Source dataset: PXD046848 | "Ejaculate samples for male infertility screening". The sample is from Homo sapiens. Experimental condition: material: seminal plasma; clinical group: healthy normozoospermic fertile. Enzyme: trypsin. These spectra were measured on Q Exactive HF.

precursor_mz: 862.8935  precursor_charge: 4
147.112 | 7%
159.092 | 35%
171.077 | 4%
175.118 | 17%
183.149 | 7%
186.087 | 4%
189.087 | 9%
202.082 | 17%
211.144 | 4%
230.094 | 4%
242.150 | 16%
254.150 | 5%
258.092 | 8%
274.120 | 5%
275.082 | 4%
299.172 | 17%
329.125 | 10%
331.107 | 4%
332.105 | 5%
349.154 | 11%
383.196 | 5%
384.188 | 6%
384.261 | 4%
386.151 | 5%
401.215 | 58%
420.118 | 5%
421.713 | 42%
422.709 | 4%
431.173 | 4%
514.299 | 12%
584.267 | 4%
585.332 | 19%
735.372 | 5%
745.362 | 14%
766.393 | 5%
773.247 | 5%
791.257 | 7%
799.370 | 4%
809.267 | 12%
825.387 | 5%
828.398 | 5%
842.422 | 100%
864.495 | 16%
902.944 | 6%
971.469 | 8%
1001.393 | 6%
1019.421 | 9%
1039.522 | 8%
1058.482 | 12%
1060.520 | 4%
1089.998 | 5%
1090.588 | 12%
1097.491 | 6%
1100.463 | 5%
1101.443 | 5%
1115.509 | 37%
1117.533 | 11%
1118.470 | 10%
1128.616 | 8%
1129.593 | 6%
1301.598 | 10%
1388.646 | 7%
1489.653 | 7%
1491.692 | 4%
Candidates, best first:
#1 STC[Carbamidomethyl]SGDSGGPLVC[Carbamidomethyl]NGVLQGITSWGSEPC[Carbamidomethyl]ALPER - near certain, 99%
Theoretical neutral mass: 3447.5493 Da
Precursor error: -1.3 ppm
Explained intensity: 78%
Taxon: Homo sapiens
Marked peaks: 842.422 = y7; 401.215 = y3; 421.713 = y7²⁺; 1115.509 = y10; 159.092 = imm. W; 585.332 = y5; 175.118 = y1; 299.172 = internal LQG; 202.082 = internal SGG; 242.150 = internal LQ; 745.362 = y6; 809.267 = b9; 514.299 = y4; 1058.482 = y9; 329.125 = internal PC[Carbamidomethyl]A; 1301.598 = y11; 1118.470 = b12; 1019.421 = b11; 189.087 = b2; 971.469 = y8; 258.092 = internal PC[Carbamidomethyl]; 1489.653 = y13; 183.149 = internal PL-CO; 791.257 = b9-H2O; 1388.646 = y12; 384.188 = y3-NH3; 1097.491 = y10-H2O; 1001.393 = b11-H2O; 274.120 = internal SW; 825.387 = y7-NH3; 420.118 = internal C[Carbamidomethyl]SGD; 1100.463 = b12-H2O; 186.087 = internal QG; 171.077 = b2-H2O; 211.144 = internal PL; 431.173 = internal VC[Carbamidomethyl]NG; 275.082 = internal C[Carbamidomethyl]N; 331.107 = b3-H2O; 230.094 = internal PC[Carbamidomethyl]-CO